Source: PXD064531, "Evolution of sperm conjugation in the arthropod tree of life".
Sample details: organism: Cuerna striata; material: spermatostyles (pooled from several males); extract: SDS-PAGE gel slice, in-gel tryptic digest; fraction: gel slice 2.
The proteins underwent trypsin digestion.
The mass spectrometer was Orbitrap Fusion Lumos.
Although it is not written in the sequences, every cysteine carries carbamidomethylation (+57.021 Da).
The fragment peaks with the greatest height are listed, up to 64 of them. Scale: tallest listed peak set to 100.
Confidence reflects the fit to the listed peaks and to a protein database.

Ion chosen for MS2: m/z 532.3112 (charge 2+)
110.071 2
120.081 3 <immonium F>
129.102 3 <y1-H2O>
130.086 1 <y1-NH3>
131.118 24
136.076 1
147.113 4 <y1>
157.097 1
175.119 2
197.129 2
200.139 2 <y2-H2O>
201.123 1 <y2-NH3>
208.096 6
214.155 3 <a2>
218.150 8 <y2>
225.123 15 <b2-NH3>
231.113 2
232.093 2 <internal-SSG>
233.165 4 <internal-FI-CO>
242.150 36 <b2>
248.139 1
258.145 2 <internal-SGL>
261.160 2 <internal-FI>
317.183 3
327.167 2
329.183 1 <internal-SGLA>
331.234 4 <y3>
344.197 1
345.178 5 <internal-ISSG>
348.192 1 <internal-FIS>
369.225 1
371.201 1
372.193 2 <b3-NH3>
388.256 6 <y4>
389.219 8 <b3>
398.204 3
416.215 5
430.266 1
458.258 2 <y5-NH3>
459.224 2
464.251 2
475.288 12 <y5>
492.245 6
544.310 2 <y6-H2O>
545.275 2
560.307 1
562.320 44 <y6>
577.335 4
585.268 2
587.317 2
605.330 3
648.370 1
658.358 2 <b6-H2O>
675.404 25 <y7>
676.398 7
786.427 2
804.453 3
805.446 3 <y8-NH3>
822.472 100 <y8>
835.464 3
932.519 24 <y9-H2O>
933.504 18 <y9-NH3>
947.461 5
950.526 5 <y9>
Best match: LQFISSGLAK (near certain)
PTMs: none
Molecular formula: C49H82N12O14
Theoretical neutral mass: 1062.6073 Da
Precursor mass error: +0.5 ppm
Matched intensity: 77%
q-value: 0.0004
Order not shown by the fragments: none